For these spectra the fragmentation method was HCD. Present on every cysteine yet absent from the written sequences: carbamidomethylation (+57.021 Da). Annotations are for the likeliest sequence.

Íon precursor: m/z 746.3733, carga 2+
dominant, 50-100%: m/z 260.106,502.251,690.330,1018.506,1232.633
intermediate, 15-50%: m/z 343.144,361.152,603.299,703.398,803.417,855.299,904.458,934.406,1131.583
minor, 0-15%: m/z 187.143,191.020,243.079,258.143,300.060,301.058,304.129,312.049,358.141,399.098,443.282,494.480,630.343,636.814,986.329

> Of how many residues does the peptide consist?
13 amino acid residues.

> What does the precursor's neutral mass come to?
Mass (neutral) 1490.732 Da, computed as (m/z − 1.00728) × 2.

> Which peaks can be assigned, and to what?
ion	m/z
y4	502.251
y5 +T	603.299
y6 +S	690.330
y7 +L	803.417
y8 +T	904.458
y9 +N	1018.506
y10 +L	1131.583
y11 +T	1232.633
b2 +MQ	260.106
b3 +T	361.152
y2-H2O	258.143
b2-NH3	243.079
b3-H2O	343.144

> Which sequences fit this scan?
* MQTLNTLSTPEEK (prob. 99%)

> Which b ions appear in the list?
b2 and b3.

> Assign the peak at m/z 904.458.
m/z 904.458 corresponds to y8, i.e. the last 8 residues (TLSTPEEK), charge 1+.